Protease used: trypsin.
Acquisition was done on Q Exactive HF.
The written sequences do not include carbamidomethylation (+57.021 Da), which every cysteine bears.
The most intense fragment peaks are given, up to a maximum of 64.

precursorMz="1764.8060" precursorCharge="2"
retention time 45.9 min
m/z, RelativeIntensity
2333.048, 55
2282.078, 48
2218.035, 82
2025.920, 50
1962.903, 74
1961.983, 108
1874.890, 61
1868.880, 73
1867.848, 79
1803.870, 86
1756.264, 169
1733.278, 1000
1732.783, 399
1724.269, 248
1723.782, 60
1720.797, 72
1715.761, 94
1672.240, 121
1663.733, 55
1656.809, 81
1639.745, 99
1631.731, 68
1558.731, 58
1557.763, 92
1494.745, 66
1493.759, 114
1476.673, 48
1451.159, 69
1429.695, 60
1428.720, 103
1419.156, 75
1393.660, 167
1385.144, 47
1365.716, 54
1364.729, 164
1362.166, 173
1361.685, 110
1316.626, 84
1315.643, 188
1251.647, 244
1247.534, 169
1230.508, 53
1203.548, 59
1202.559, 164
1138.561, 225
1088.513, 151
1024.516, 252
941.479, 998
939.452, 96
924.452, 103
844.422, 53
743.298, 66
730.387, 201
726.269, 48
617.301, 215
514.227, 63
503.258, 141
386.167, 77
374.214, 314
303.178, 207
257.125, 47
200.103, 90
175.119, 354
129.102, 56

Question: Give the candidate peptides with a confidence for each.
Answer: ADAQQNN(deam)FNKDQQSAFYEILNM(ox)PNLNEAQR, 0.90; else ADAQQN(deam)NFNKDQQSAFYEILNM(ox)PNLNEAQR, 0.05

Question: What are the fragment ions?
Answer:
| m/z | ion |
|---|---|
| 941.479 | y8 |
| 175.119 | y1 |
| 374.214 | y3 |
| 1024.516 | y9-64 |
| 1251.647 | y11-64 |
| 1138.561 | y10-64 |
| 617.301 | y5 |
| 303.178 | y2 |
| 730.387 | y6 |
| 1315.643 | y11 |
| 1247.534 | b11 |
| 1393.660 | y23^2+ |
| 1202.559 | y10 |
| 1364.729 | y12-64 |
| 1088.513 | y9 |
| 503.258 | y4 |
| 1961.983 | y17-64 |
| 1428.720 | y12 |
| 924.452 | y8-17 |
| 1557.763 | y13 |
| 200.103 | AQ internal |
| 386.167 | b4 |
| 1720.797 | y29-17^2+ |
| 1451.159 | y24^2+ |
| 743.298 | b7 |
| 514.227 | b5 |
| 1230.508 | b11-17 |
| 844.422 | y7 |
| 726.269 | b7-17 |
| 2282.078 | y19 |
| 257.125 | QQ internal |
| 1385.144 | y23-17^2+ |

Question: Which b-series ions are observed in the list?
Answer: b4, b5, b7 and b11.

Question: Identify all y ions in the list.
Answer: y1, y2, y3, y4, y5, y6, y7, y8, y9, y10, y11, y12, y13, y19, y23 and y24.

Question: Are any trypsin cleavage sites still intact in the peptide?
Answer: 1, on the C-terminal side of K10.